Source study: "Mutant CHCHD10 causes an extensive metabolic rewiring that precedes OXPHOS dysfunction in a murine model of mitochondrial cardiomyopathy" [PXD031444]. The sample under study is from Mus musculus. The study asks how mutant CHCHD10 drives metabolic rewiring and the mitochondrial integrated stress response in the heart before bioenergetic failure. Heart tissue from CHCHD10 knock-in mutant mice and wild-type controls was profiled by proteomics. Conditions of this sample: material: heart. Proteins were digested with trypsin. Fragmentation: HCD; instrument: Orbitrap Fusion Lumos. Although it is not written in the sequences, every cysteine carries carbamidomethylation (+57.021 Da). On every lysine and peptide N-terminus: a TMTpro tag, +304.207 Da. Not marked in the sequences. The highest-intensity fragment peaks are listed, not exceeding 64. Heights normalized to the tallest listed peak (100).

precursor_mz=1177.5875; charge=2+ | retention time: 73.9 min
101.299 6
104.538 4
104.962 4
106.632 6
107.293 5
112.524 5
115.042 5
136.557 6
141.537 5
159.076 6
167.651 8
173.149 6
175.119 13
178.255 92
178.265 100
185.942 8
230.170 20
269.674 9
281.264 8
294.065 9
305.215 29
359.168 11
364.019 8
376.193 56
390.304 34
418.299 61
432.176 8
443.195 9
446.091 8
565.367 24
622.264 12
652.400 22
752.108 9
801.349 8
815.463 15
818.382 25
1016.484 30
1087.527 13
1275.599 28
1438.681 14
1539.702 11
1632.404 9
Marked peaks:
y1	175.119
y3	376.193
y5	622.264
y7	818.382
y9	1016.484
y10	1087.527
y12	1275.599
y14	1539.702
b1	418.299
b2	565.367
b3	652.400
b4	815.463
y3-17	359.168
y7-17	801.349
a1	390.304
internal PVMD	443.195
cleaved tag	305.215
Sequence: LFSYTYSTAPTPVMDNSR
Est. probability: 0.99
Mods: only the fixed ones | Molecular formula: C99[13C]7H161N23[15N]2O33S | Backbone bonds with an ion: 11 of 17 | Protein: [Pyruvate dehydrogenase (acetyl-transferring)] kinase isozyme 4, mitochondrial (Pdk4, O70571) | Position in protein: 306-323 | Measured neutral mass: 2353.160 Da | Order not fixed by the main ion series: T5-Y6, S7-T8, P10-T11, P12-V13, M14-D15, N16-S17